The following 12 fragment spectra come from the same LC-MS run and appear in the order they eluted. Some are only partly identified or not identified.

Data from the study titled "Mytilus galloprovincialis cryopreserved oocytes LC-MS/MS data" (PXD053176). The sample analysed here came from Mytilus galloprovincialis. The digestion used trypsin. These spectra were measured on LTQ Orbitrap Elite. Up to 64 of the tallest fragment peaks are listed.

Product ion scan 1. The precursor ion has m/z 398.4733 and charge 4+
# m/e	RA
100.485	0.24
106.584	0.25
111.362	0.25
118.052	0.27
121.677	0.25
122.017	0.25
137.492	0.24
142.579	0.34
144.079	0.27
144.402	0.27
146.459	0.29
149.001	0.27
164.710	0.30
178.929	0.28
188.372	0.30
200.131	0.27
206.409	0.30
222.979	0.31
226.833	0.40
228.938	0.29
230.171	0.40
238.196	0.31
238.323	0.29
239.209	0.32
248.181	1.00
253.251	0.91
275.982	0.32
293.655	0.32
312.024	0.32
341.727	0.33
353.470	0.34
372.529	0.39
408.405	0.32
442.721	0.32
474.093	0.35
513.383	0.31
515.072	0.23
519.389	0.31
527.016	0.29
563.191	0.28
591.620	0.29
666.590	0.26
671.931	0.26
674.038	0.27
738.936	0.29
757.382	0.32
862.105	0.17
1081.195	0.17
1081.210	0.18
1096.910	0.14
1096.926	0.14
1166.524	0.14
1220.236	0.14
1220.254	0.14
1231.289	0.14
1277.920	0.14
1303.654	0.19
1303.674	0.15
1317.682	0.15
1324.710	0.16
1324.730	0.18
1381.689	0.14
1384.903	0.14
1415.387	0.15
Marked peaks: nothing assigned
Possible sequences: none found

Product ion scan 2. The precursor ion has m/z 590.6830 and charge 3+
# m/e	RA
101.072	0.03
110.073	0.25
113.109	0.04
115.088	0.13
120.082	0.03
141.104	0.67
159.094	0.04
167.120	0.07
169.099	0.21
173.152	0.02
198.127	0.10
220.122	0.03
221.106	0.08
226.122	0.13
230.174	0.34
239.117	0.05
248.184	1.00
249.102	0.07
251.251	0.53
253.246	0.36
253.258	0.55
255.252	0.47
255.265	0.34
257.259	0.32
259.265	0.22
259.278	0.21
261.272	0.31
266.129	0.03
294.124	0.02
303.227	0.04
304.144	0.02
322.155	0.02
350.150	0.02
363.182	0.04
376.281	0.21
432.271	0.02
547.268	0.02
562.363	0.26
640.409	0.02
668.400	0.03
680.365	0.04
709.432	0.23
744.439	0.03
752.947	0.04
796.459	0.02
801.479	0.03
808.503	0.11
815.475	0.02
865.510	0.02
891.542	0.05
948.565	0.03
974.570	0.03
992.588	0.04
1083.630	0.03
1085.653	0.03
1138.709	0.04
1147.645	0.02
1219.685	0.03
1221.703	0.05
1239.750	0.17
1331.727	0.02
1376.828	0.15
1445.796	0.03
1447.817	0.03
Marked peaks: nothing assigned
Possible sequences: unidentified

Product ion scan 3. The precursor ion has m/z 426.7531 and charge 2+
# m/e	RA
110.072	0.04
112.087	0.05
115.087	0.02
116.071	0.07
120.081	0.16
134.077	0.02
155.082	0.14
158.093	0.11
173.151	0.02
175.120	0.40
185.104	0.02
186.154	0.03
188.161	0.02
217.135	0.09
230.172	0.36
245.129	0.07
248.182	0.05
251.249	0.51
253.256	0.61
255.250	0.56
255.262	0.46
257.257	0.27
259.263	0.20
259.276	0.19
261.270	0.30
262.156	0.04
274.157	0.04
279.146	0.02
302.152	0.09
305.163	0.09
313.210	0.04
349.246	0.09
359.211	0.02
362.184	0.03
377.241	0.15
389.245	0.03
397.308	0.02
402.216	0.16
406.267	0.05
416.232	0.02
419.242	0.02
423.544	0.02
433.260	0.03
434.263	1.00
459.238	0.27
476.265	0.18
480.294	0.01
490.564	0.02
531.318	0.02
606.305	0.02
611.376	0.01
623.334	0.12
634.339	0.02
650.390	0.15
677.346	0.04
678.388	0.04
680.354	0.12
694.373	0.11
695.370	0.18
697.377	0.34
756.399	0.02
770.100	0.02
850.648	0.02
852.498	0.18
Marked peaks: nothing assigned
Possible sequences: not identified

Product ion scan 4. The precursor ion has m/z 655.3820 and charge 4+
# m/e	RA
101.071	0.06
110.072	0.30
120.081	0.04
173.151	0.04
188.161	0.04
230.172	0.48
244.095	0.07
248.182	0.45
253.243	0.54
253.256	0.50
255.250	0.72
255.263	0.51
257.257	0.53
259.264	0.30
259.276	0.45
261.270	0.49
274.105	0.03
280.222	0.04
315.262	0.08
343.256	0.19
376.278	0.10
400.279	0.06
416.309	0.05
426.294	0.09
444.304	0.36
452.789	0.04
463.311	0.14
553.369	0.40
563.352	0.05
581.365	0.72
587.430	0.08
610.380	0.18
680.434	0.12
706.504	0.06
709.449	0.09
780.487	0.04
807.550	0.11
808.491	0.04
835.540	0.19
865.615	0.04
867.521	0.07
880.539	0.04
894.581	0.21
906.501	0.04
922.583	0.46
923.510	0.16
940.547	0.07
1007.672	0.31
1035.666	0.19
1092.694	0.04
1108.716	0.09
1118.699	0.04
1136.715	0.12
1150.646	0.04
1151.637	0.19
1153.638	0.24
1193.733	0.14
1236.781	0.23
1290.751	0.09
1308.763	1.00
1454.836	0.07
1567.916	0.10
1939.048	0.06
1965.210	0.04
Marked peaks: nothing assigned
Possible sequences: not identified

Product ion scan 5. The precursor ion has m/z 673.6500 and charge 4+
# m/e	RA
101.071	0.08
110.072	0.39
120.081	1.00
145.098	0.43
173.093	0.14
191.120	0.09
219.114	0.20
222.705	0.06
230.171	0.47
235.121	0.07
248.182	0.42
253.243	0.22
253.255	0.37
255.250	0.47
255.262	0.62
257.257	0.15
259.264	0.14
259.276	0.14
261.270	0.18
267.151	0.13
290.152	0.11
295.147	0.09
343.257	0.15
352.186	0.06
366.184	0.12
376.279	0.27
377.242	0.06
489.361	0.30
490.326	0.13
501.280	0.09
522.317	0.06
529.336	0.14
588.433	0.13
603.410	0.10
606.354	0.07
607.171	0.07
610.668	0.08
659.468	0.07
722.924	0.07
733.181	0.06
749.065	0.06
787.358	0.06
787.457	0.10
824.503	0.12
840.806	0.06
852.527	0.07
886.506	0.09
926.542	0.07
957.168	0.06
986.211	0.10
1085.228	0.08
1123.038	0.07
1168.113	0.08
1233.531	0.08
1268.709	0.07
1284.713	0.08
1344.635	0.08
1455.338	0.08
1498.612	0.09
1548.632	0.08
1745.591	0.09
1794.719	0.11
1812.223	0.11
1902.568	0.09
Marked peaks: nothing assigned
Possible sequences: no reliable match

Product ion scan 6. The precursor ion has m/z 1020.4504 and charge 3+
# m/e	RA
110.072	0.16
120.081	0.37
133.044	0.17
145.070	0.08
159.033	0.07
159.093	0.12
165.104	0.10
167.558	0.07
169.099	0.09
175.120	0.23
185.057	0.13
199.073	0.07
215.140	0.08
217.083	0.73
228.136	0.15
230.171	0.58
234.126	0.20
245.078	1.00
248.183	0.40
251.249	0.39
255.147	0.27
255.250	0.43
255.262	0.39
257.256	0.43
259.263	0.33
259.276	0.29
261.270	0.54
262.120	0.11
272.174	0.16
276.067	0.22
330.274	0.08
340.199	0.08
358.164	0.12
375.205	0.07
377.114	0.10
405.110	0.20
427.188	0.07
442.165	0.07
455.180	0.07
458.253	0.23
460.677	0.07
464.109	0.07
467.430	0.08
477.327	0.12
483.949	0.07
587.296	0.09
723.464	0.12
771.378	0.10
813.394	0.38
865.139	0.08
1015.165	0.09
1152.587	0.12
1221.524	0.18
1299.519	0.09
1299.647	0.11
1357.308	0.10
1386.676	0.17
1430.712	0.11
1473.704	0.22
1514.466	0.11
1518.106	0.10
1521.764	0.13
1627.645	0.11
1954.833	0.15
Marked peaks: nothing assigned
Possible sequences: no peptide assigned

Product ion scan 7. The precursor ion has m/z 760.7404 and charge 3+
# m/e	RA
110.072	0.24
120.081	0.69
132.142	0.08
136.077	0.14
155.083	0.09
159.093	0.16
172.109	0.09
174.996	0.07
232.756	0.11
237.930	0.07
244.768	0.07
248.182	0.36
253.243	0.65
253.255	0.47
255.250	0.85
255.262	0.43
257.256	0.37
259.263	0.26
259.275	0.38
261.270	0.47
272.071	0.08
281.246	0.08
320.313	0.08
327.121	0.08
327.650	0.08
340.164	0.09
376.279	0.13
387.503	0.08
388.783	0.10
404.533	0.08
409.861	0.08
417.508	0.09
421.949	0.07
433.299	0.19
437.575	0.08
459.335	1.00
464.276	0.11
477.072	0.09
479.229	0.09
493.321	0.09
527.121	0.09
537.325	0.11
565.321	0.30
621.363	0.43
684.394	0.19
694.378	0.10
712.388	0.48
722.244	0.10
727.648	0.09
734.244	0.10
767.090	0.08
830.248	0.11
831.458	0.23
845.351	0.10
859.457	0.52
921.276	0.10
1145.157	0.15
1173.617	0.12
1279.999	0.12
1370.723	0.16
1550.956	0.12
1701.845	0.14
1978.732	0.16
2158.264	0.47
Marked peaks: 376.279 y1 +K(tmt); 433.299 y2 +G; 621.363 y4 +GM; 464.276 b2 +(tmt)-SF; 565.321 b3 +T; 712.388 b4 +F; 859.457 b5 +F; 694.378 b4-H2O; 537.325 a3; 684.394 a4; 340.164 internal PGQG; 120.081 imm. F
Possible sequences:
* (tmt)-SFTFFPGQGSQFVGMGK(tmt) | 90%
Calculated mass: 2279.1815 Da; From protein: [acyl-carrier-protein] S-malonyltransferase (MGAL_10B032692, A0A8B6FQY5); Order not fixed by the main ion series: S1-F2, P6-V13, G14-M15

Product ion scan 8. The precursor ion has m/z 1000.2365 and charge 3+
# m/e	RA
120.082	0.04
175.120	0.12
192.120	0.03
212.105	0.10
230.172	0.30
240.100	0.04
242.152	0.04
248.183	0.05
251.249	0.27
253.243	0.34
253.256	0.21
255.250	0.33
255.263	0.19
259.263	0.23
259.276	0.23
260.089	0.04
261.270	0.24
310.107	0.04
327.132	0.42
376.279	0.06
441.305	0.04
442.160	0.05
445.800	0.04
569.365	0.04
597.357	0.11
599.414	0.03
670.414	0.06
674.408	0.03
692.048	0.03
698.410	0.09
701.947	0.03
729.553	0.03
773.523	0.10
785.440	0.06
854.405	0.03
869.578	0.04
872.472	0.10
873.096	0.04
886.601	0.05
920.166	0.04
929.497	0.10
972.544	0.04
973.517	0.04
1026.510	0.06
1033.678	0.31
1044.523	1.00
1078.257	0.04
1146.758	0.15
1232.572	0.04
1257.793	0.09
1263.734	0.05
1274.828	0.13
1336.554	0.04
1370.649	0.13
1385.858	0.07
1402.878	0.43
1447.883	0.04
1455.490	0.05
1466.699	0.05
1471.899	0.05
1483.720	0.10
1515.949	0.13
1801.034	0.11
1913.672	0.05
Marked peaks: nothing assigned
Possible sequences: none found

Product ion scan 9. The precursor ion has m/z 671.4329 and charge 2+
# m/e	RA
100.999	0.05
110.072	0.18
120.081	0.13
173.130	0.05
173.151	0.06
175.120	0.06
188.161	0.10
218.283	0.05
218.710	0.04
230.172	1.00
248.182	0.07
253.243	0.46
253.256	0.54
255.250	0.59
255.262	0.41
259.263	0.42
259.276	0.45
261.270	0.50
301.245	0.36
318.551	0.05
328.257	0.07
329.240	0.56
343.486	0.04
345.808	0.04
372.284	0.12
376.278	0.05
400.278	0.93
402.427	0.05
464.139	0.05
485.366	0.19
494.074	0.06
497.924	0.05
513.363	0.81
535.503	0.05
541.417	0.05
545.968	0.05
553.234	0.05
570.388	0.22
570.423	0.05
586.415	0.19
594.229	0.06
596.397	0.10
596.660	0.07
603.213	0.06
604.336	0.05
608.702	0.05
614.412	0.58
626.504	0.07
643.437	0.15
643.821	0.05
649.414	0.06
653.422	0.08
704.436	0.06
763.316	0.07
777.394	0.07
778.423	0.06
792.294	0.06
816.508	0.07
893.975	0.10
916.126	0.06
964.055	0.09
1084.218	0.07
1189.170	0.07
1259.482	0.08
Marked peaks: nothing assigned
Possible sequences: unidentified

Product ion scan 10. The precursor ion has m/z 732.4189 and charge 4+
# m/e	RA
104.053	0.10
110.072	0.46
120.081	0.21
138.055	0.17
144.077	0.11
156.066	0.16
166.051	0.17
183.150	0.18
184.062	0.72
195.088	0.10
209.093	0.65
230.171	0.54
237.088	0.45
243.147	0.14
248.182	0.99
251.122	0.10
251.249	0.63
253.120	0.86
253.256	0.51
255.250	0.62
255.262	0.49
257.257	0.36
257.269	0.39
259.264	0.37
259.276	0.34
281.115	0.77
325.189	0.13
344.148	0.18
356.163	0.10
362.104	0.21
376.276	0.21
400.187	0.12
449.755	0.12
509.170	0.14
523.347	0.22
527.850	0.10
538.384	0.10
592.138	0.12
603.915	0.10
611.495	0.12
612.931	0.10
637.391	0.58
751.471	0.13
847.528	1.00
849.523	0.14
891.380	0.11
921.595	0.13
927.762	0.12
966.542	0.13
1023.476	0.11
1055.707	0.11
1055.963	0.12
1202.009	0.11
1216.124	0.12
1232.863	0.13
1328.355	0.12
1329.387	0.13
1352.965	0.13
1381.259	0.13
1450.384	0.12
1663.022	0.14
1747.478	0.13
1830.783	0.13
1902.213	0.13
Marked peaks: nothing assigned
Possible sequences: none found

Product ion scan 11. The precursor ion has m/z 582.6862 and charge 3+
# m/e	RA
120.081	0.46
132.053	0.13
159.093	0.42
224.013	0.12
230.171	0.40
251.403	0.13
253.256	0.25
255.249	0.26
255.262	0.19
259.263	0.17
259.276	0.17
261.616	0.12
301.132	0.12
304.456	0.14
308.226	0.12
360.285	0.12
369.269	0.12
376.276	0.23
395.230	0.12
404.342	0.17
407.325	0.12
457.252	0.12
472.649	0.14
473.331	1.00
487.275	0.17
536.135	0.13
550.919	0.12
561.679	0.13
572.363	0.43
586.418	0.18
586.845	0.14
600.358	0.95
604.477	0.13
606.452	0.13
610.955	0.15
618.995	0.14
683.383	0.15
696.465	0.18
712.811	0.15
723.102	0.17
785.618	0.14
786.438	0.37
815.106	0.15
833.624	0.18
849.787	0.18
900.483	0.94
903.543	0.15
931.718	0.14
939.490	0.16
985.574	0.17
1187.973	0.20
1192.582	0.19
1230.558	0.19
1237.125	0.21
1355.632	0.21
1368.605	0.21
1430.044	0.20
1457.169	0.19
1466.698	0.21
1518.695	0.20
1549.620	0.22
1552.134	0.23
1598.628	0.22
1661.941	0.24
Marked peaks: 376.276 y1 +K(tmt); 473.331 y2 +P; 586.418 y3 +L; 487.275 b3 +(tmt)-AEG; 600.358 b4 +L; 786.438 b5 +W; 900.483 b6 +N; 572.363 a4; 120.081 imm. F; 159.093 imm. W; 230.171 cleaved tag
Possible sequences:
* (tmt)-AEGLWNLFLPK(tmt) | 90%
Calculated mass: 1745.0282 Da; Order not fixed by the main ion series: A1-G3, L7-F8

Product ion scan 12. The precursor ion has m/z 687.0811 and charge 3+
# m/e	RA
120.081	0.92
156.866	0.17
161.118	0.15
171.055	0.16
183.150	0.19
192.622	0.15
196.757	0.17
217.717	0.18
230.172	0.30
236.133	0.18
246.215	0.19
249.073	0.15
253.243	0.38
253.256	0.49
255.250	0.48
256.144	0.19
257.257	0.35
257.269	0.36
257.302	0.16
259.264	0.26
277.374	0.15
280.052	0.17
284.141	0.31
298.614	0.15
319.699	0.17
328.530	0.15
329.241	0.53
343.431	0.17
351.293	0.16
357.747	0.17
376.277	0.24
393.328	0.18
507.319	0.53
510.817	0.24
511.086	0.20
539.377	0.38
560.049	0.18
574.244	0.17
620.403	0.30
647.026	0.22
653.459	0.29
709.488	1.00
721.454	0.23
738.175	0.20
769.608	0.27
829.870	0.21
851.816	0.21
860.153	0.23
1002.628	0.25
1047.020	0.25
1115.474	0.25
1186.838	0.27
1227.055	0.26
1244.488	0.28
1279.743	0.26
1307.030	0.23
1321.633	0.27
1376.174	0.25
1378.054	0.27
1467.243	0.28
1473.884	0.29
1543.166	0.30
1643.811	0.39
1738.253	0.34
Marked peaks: 376.277 y1 +K(tmt); 507.319 y2 +M; 620.403 y3 +I; 721.454 y4 +T; 329.241 b1 +(tmt)-V; 539.377 b3 +PL; 709.488 b5 +IG; 120.081 imm. F; 230.172 cleaved tag
Possible sequences:
* (tmt)-VPLIGFAGAPWTIMK(tmt) | 85%
Calculated mass: 2058.2106 Da; From protein: Uroporphyrinogen decarboxylase (MGAL_10B079803, A0A8B6GKB3); Order not fixed by the main ion series: P2-L3, I4-G5, F6-W11